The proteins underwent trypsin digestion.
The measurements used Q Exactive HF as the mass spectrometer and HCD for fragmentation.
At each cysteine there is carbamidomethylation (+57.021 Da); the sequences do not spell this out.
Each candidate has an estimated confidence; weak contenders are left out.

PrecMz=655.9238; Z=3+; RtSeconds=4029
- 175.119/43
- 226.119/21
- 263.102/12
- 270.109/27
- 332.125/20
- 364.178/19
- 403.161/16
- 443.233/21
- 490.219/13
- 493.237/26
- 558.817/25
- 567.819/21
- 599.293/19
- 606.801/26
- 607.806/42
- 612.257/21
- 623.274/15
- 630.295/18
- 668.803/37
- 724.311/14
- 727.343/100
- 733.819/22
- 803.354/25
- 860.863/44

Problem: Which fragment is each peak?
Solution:
  175.119 y_1
  263.102 b_2
  332.125 b_3-H3PO4
  364.178 y_7(2+)
  403.161 b_4-H3PO4
  490.219 y_9(2+)
  493.237 y_5
  612.257 y_11(2+)
  623.274 prec-H3PO4(3+)
  630.295 y_6
  668.803 y_12(2+)
  724.311 y_13-H2O(2+)
  727.343 y_7
  803.354 y_15-H3PO4(2+)
  860.863 y_16-H3PO4(2+)

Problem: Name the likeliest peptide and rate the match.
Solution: FDS[Phospho]AELDEDHPHGSSSR (99%)

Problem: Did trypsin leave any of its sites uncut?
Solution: Zero.

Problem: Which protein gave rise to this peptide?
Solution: Activin_recp domain-containing protein (CELE_F35C12.7, Q564W1), residues 132 to 148.

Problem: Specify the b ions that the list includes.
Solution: b2.